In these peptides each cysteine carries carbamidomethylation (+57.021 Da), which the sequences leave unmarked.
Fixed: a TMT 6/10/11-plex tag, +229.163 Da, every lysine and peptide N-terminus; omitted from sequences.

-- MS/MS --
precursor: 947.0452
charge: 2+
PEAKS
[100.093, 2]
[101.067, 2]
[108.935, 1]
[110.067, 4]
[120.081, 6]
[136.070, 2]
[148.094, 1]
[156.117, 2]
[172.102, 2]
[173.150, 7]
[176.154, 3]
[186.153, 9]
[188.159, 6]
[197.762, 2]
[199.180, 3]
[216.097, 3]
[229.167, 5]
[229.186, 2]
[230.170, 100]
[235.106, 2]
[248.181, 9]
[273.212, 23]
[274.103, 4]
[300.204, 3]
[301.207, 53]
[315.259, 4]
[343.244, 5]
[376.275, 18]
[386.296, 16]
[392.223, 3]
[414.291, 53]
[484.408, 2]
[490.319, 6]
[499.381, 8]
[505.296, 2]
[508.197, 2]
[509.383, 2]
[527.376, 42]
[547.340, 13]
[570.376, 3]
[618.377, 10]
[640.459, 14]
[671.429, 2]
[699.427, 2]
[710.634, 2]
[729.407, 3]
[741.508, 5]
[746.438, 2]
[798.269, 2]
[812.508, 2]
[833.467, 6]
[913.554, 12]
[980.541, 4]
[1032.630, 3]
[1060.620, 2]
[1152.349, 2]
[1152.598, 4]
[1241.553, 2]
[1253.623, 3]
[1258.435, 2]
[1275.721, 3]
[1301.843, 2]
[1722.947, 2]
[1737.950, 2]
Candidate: ALLLTGDFSQAGNK
Conf.: confident, 99%
Formula: C79[13C]8H143N19[15N]2O25
Calculated mass: 1892.0773 Da
Error: -0.8 ppm
Bond coverage: 12 of 13
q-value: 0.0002
From protein: Large ribosomal subunit protein mL46 (MRPL46, Q9H2W6)
Position in protein: 236-249
Species: Homo sapiens
Measured neutral mass: 1892.076 Da
Peak assignments: [(120.081, "imm F"), (216.097, "internal SQ"), (230.170, "intact tag"), (235.106, "internal FS"), (273.212, "a1"), (274.103, "internal TGD"), (301.207, "b1"), (376.275, "y1"), (386.296, "a2"), (414.291, "b2"), (490.319, "y2"), (499.381, "a3"), (527.376, "b3"), (547.340, "y3"), (618.377, "y4"), (640.459, "b4"), (729.407, "y5-NH3"), (741.508, "b5"), (746.438, "y5"), (833.467, "y6"), (913.554, "b7"), (980.541, "y7"), (1032.630, "a8"), (1060.620, "b8"), (1253.623, "y10"), (1275.721, "b10")]

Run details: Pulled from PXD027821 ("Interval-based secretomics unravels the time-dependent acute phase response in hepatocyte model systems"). Organism(s): Homo sapiens. Sample conditions: material: secretome (cell culture supernatant). Cleaved with trypsin. Mass spectrometer: Q Exactive.